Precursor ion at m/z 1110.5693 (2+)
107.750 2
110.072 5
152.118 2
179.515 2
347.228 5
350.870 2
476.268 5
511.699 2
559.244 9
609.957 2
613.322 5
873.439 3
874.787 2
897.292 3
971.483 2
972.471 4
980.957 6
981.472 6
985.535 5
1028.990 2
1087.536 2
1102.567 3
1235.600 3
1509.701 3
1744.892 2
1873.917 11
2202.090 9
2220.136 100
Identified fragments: 1873.917: b17; 559.244: b5; 980.957: b18^2; 476.268: y4; 347.228: y3; 110.072: imm. H; 613.322: y5; 985.535: b9; 972.471: b18-17^2; 1235.600: y11; 1028.990: b19-17^2; 1744.892: b16; 971.483: y9
Sequences that fit: {"REGTDLSIITYGAMVHESLK": 0.90}
PTMs: none
Chemical formula: C96H158N26O32S
Precursor mass error: -0.7 ppm
Intensity explained: 31%
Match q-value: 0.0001
Protein: Pyruvate dehydrogenase E1 component subunit beta (pdhB, P21882)
Protein positions: 200-219
Observed mass: 2219.124 Da
Residues the ladder does not order: R1-D5, L6-I9, T10-Y11, G12-V15, L19-K20

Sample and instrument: The sample was taken from Bacillus subtilis subsp. subtilis str. 168. Sample details: strain: 168. Proteolytic enzyme: trypsin. Measured on Q Exactive.